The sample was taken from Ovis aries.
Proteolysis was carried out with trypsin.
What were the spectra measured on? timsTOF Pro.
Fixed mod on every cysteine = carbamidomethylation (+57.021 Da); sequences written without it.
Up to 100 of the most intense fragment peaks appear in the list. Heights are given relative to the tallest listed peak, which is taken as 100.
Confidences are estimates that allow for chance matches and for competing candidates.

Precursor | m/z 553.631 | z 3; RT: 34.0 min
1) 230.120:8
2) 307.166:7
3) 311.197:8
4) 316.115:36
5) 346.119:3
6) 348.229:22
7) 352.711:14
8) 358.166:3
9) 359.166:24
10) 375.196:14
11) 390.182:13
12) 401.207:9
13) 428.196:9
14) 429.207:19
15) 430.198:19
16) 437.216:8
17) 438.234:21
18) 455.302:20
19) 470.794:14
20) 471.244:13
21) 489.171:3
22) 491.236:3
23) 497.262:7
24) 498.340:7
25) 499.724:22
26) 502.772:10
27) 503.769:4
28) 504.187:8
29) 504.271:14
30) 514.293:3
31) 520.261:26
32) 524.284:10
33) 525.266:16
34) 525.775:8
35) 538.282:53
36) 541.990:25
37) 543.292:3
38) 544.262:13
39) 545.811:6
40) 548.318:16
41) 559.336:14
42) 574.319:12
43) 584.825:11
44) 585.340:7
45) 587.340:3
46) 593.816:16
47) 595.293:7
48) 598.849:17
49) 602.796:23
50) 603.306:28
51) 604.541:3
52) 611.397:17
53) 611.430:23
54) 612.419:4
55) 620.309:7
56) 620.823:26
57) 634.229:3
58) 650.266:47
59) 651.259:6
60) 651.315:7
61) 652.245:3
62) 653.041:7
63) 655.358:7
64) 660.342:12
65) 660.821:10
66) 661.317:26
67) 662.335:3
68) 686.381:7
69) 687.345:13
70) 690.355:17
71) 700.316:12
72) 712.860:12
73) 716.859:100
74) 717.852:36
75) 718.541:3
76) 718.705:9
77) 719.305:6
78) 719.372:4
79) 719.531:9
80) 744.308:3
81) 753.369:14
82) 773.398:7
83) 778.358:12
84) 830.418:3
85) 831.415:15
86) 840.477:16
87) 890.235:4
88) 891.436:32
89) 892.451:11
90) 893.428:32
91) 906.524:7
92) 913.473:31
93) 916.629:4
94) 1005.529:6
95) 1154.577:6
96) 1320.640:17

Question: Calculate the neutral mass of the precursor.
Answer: Taking the proton mass 1.00728 off the m/z and then multiplying by 3 gives 1657.871 Da.

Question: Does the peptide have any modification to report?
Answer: No modification to report.

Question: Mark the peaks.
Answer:
716.859  y12++
538.282  y9++
650.266  y5
316.115  internal-DEA
891.436  y7
602.796  y10++
375.196  y3
471.244  internal-LLDE
778.358  y6
502.772  y8++
437.216  y7-H2O++
773.398  y13++
655.358  b6
585.340  b10++
651.315  y11-H2O++
358.166  y3-NH3

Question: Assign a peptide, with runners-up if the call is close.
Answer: LLLDEAILKCDAER
Probability correct: 99%

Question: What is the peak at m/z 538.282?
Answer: At m/z 538.282: y9++, corresponding to the last 9 residues (AILKCDAER), charge 2+.

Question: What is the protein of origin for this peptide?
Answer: Serine--tRNA ligase, cytoplasmic (JEQ12_000630, A0A836ALT0), residues 1136 to 1149; it is shared, with other genes numbering 1.

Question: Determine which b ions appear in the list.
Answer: b6 and b10.